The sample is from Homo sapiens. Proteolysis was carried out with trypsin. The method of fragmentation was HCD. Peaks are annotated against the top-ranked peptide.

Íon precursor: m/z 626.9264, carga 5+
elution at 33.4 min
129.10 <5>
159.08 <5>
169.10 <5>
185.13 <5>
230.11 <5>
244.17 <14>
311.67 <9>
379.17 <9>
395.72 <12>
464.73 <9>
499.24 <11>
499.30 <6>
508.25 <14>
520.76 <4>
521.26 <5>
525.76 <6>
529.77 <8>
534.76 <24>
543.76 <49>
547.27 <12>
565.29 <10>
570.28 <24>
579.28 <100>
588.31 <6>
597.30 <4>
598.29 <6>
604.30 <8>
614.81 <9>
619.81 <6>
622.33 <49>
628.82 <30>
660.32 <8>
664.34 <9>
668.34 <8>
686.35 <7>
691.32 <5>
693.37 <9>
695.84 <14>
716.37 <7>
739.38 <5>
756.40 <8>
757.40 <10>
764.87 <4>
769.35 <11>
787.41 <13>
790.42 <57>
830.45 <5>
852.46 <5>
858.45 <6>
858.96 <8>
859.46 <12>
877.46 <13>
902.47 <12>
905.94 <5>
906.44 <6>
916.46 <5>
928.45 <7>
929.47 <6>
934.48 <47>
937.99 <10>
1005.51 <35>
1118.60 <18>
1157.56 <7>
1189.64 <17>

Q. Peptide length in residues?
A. Peptide length = 34 residues.

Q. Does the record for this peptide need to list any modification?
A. Nope.

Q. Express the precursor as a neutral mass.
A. (m/z − 1.00728) × 5 = 3129.596 Da.

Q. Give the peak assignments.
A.
m/z 244.17: y2
m/z 622.33: y6
m/z 311.67: y6^2
m/z 693.37: y7
m/z 790.42: y8
m/z 395.72: y8^2
m/z 877.46: y9
m/z 934.48: y10
m/z 1005.51: y11
m/z 1118.60: y12
m/z 1189.64: y13
m/z 830.45: y18^2
m/z 858.96: y19^2
m/z 902.47: y20^2
m/z 937.99: y21^2
m/z 499.30: b4
m/z 756.40: b7
m/z 928.45: b9
m/z 464.73: b9^2
m/z 508.25: b10^2
m/z 543.76: b11^2
m/z 1157.56: b12
m/z 579.28: b12^2
m/z 628.82: b13^2
m/z 664.34: b14^2
m/z 764.87: b17^2
m/z 129.10: y1-H2O
m/z 668.34: b6-NH3
m/z 739.38: b7-NH3
m/z 499.24: b10-H2O^2
m/z 534.76: b11-H2O^2
m/z 570.28: b12-H2O^2
m/z 619.81: b13-H2O^2
m/z 905.94: b20-H2O^2
m/z 159.08: internal SA
m/z 169.10: internal PA
m/z 185.13: internal LA
m/z 230.11: internal QT
m/z 379.17: internal PSGH
m/z 547.27: internal PAPSGH
m/z 859.46: y19^2 isotope
m/z 906.44: b20-H2O^2 isotope

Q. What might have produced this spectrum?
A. RKVDEGAGDSAAVASGGAQTLALAGSPAPSGHPK, very strong

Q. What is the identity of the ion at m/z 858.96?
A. The annotation at m/z 858.96 is y19^2, which stands for the last 19 residues (GGAQTLALAGSPAPSGHPK), charge 2+.